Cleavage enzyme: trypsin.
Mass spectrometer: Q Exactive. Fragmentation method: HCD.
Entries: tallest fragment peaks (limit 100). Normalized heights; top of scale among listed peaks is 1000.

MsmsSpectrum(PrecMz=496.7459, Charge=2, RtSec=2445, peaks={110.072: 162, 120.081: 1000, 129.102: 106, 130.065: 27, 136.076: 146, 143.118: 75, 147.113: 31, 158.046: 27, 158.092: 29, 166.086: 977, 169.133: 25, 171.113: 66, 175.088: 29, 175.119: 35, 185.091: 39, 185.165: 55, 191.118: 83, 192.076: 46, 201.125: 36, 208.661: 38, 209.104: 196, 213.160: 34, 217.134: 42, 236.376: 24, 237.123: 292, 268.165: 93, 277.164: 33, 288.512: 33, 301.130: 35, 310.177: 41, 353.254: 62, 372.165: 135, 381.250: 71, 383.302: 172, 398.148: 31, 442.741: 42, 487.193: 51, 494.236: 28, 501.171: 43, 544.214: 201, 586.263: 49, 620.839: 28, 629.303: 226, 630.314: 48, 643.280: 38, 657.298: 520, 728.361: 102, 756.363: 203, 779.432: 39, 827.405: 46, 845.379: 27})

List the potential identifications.
AHYDGIVAF
Assignment confidence: very high

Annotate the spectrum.
- 120.081: Imm-F
- 166.086: y1
- 657.298: b6
- 237.123: y2
- 629.303: a6
- 756.363: b7
- 544.214: b5
- 209.104: b2
- 110.072: Imm-H
- 136.076: Imm-Y
- 372.165: b3
- 143.118: int GI-CO
- 171.113: int GI
- 185.165: int IV-CO
- 487.193: b4
- 827.405: b8
- 301.130: int HY
- 213.160: int IV

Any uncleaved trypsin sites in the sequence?
Zero.

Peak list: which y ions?
y1 and y2.